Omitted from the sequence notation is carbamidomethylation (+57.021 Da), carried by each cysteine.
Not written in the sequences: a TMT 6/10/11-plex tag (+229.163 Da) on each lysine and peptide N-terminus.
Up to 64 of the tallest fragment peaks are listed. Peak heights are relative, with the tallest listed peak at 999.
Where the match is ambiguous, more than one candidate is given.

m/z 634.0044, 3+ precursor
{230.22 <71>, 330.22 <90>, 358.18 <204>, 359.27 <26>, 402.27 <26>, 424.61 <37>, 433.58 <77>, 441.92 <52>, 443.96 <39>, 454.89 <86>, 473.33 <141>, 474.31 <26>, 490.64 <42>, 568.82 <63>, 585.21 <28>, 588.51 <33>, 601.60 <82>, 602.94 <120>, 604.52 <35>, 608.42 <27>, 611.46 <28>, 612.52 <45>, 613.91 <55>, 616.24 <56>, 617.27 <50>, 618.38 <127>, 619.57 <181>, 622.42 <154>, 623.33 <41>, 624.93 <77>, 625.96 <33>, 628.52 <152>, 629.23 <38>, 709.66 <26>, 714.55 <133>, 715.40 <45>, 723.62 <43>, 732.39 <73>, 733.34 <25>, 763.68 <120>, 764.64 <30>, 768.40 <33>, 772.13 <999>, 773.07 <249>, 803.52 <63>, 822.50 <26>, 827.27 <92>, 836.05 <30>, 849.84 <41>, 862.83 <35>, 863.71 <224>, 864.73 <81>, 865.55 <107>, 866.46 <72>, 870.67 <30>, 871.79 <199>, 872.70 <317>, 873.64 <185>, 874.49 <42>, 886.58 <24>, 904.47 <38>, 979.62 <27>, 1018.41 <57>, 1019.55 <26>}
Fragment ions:
m/z 473.33: y4
m/z 629.23: y5 +R
m/z 441.92: y8^2 +PGV
m/z 723.62: y13^2
m/z 772.13: y14^2 +P
m/z 618.38: b3 +QPY
m/z 732.39: b4 +N
m/z 803.52: b5 +A
m/z 904.47: b6 +T
m/z 1018.41: b7 +N
m/z 863.71: b14^2
m/z 865.55: y8-17
m/z 330.22: a1
m/z 358.18: b1 or y3-18
m/z 714.55: b11^2 or y13-18^2
m/z 474.31: y4+i
m/z 733.34: b4+i
m/z 866.46: y8-17+i
m/z 1019.55: b7+i
First choice: QPYNATNPGVRPSNR (99%)
PTMs: only the fixed ones; Chemical formula: C78[13C]4H131N26[15N]O25; Precursor error: -0.0 ppm; Bonds covered: 10 of 14; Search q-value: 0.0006; Measured neutral mass: 1898.991 Da; Residues whose order the peaks leave open: P8-V10, P12-N14

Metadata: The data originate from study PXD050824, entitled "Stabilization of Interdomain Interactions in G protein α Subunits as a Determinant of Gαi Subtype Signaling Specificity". Derived from Homo sapiens. Proteolysis was carried out with trypsin. Acquired on Orbitrap Fusion with CID. Expect fragment mass errors of up to 0.5 m/z.